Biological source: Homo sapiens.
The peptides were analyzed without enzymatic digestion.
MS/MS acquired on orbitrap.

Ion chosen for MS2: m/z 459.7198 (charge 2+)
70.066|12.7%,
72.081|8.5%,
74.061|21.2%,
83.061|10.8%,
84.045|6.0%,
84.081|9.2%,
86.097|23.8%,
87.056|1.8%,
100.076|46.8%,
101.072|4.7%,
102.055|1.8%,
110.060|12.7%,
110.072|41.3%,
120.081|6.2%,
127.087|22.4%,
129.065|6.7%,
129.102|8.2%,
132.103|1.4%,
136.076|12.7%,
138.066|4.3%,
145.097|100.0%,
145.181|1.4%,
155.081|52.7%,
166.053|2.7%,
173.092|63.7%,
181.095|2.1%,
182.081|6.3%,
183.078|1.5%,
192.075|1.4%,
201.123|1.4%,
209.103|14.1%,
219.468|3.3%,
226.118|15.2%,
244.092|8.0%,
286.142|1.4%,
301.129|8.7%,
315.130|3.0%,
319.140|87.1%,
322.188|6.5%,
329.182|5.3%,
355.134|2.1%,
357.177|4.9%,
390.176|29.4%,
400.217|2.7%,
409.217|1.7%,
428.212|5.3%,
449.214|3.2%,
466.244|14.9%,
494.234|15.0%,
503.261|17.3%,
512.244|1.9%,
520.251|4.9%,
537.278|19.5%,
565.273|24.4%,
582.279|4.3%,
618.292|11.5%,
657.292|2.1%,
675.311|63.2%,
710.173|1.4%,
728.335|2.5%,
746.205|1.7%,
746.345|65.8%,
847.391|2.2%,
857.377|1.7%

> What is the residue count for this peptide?
It contains 9 residues.

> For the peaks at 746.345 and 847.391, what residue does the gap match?
The gap amounts to 101.046; the matching residue is threonine (T) at residue mass 101.048.

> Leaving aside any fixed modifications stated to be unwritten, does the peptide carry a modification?
Modifications to report: none.

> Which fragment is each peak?
  182.081 y1
  319.140 y2
  390.176 y3
  503.261 y4
  618.292 y5
  675.311 y6
  746.345 y7
  847.391 y8
  173.092 b2
  301.129 y2-H2O
  657.292 y6-H2O
  728.335 y7-H2O
  155.081 b2-H2O
  226.118 b3-H2O
  145.097 a2
  101.072 int AG-CO
  129.065 int AG
  209.103 int AH
  244.092 int AGD
  286.142 int GDI
  322.188 int IAH
  357.177 int AGDI
  74.061 immonium T
  86.097 immonium L/I
  110.072 immonium H
  136.076 immonium Y

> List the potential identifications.
1. ATAGDIAHY 99%